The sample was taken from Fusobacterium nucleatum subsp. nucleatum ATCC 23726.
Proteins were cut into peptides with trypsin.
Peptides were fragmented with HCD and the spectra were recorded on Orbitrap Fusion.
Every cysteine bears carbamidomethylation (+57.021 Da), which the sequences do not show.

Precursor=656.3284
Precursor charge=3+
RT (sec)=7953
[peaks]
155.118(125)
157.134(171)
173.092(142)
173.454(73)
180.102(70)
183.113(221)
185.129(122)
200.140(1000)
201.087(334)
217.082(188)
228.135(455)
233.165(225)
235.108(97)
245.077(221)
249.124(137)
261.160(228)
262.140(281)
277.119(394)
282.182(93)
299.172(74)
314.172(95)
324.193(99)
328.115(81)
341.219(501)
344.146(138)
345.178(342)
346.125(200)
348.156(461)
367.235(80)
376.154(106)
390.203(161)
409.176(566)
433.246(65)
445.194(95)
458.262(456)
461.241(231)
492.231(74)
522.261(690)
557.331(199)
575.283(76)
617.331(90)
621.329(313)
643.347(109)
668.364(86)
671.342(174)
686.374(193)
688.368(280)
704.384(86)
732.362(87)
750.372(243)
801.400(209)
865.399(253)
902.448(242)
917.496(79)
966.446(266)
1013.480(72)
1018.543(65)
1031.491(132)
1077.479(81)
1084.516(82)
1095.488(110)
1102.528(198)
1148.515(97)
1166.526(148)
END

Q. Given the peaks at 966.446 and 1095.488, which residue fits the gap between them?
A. They sit 129.042 apart, and that matches glutamate (E) (residue mass 129.043).

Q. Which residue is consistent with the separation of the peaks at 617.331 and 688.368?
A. Taking the difference yields 71.037, in agreement with alanine (A), residue mass 71.037.

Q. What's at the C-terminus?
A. K = lysine.

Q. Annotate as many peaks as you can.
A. 262.14 = y2, 409.18 = y3, 522.26 = y4, 621.33 = y5, 750.37 = y6, 865.40 = y7, 966.45 = y8, 1095.49 = y9, 1166.53 = y10, 228.14 = b2, 341.22 = b3, 617.33 = b5, 688.37 = b6, 345.18 = y3-CH4SO, 458.26 = y4-CH4SO, 557.33 = y5-CH4SO, 686.37 = y6-CH4SO, 732.36 = y6-H2O, 801.40 = y7-CH4SO, 902.45 = y8-CH4SO, 1031.49 = y9-CH4SO, 1077.48 = y9-H2O, 1102.53 = y10-CH4SO, 1148.52 = y10-H2O, 324.19 = b3-NH3, 671.34 = b6-NH3, 200.14 = a2, 157.13 = int(AI-CO), 173.09 = int(EA-CO), 185.13 = int(AI), 201.09 = int(EA), 217.08 = int(TD), 233.17 = int(LF-CO), 245.08 = int(DE), 249.12 = int(FE-CO), 261.16 = int(LF), 277.12 = int(FE), 314.17 = int(EAI), 328.12 = int(ETD-H2O), 344.15 = int(DEV), 346.13 = int(ETD), 348.16 = int(FEA), 376.15 = int(LM[+15.9949]D), 390.20 = int(LFE), 445.19 = int(TDEV), 461.24 = int(LFEA)

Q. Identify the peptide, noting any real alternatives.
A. NLLFEAIAETDEVLM[+15.9949]DK
How sure: 99%

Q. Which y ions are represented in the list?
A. y2, y3, y4, y5, y6, y7, y8, y9 and y10.